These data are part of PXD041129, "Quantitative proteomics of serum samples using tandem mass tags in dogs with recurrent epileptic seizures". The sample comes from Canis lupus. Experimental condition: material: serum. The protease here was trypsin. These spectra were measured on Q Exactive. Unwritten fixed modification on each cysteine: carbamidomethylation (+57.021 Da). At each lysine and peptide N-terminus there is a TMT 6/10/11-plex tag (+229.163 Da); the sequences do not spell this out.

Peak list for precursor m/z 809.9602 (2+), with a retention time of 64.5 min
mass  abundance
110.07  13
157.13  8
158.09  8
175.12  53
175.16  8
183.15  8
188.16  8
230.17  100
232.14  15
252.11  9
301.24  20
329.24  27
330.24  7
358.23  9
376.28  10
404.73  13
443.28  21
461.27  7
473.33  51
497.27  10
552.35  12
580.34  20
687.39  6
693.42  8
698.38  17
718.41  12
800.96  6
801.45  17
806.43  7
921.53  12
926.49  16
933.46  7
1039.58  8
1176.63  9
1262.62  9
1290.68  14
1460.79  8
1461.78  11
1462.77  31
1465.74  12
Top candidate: VNHIDLPSPIER
Estimated confidence: 99%
Formula: C69[13C]4H120N19[15N]O21 | Calculated monoisotopic mass: 1617.9041 Da | Mass error: +1.1 ppm | Measured neutral mass: 1617.906 Da
Marked peaks:
175.12,y1
698.38,y6
926.49,y8
1039.58,y9
1176.63,y10
1290.68,y11
329.24,b1
443.28,b2
580.34,b3
693.42,b4
921.53,b6
461.27,b6^2
158.09,y1-NH3
497.27,y4-NH3
301.24,a1
552.35,a3
800.96,parent-H2O^2
801.45,parent-NH3^2
252.11,internal NH
110.07,imm(H)
230.17,whole tag